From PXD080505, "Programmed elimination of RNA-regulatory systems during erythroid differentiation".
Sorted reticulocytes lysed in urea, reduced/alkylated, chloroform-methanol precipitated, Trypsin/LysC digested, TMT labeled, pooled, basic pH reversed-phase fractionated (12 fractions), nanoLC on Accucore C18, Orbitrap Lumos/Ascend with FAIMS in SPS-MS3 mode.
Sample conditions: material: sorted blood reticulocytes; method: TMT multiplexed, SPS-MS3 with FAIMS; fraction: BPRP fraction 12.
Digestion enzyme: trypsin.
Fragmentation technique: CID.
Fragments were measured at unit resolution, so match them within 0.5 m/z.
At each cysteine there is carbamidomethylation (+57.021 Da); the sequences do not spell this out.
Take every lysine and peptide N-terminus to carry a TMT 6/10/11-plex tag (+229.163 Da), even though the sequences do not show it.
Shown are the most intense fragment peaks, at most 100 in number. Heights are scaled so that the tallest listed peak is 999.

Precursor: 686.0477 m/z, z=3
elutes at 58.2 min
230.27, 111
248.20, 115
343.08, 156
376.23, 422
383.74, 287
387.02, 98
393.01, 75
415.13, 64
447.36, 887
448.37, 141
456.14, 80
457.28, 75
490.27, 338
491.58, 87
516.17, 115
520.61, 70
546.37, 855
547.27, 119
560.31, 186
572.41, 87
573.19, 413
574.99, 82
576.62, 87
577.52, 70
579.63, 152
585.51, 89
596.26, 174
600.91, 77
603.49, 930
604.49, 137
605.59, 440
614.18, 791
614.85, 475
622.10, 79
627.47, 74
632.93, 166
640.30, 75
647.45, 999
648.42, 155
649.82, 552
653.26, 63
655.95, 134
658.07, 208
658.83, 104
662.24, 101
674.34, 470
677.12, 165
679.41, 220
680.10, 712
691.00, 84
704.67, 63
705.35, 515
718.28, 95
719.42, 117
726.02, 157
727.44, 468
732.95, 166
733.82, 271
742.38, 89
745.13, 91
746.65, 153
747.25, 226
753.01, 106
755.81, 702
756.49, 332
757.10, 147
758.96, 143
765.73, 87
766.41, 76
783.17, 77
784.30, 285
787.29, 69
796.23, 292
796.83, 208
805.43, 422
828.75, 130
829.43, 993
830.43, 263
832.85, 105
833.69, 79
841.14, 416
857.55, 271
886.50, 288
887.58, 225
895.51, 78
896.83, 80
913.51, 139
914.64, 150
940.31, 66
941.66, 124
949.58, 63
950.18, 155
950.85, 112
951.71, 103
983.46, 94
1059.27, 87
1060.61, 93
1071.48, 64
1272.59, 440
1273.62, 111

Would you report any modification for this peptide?
Nope.

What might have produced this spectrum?
1) LFLPEGPCEHTVAK (high, 99%)

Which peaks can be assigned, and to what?
376.23 y1+, 393.01 y5++, 447.36 y2+, 448.37 y2+ 13C, 490.27 b2+, 546.37 y3+, 547.27 y3+ 13C, 572.41 b8++, 603.49 b3+, 604.49 b3+ 13C, 614.18 y9++, 647.45 y4+, 648.42 y4+ 13C, 680.10 p-H2O+++, 705.35 b10++, 727.44 y11++, 755.81 b11++, 766.41 y5-H2O+, 805.43 b12++, 829.43 b5+, 830.43 b5+ 13C, 841.14 b13++, 857.55 y13++, 886.50 b6+, 895.51 y6-H2O+, 913.51 y6+, 983.46 b7+, 1272.59 b9+, 1273.62 b9+ 13C

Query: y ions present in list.
y1, y2, y3, y4, y5, y6, y9, y11 and y13.

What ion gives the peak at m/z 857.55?
m/z 857.55 is due to y13++, that is, the last 13 residues (FLPEGPCEHTVAK), charge 2+.

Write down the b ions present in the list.
b2, b3, b5, b6, b7, b8, b9, b10, b11, b12 and b13.